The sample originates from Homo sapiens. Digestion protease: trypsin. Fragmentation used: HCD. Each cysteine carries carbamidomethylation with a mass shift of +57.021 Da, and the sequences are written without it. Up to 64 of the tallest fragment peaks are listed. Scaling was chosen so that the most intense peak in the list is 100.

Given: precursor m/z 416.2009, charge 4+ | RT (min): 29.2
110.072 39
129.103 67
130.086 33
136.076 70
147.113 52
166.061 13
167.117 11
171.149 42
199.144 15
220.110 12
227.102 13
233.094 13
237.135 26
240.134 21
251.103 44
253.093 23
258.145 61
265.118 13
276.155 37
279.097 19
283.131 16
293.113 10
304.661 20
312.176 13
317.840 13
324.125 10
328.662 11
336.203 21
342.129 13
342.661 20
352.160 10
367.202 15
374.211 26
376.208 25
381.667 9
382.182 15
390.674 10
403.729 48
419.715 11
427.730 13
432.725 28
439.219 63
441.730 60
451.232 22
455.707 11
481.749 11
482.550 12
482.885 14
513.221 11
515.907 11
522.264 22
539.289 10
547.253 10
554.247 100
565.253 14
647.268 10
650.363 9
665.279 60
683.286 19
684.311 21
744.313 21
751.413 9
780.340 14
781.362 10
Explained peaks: 147.113 = y1+ +K, 276.155 = y2+ +E, 439.219 = y3+ +Y, 554.247 = y4+ +D, 683.286 = y5+ +E, 780.340 = y6+ +P, 390.674 = y6++, 199.144 = b2+ +VV, 336.203 = b3+ +H, 451.232 = b4+ +D, 522.264 = b5+ +A, 650.363 = b6+ +K, 441.730 = b8++ +MT, 129.103 = y1-H2O+, 130.086 = y1-NH3+, 258.145 = y2-H2O+, 665.279 = y5-H2O+, 381.667 = y6-H2O++, 432.725 = b8-H2O++, 171.149 = a2+, 227.102 = internal-PE, 233.094 = internal-MT, 237.135 = internal-VH, 251.103 = internal-DY-CO, 253.093 = internal-HD, 265.118 = internal-YE-CO, 279.097 = internal-DY, 293.113 = internal-YE, 342.129 = internal-PED, 352.160 = internal-VHD, 110.072 = imm H, 136.076 = imm Y
Best match: VVHDAKMTPEDYEK (99%)
PTMs: none
Monoisotopic mass: 1660.7767 Da
Species: Homo sapiens
Neutral mass: 1660.774 Da
Residues whose order the peaks leave open: M7-T8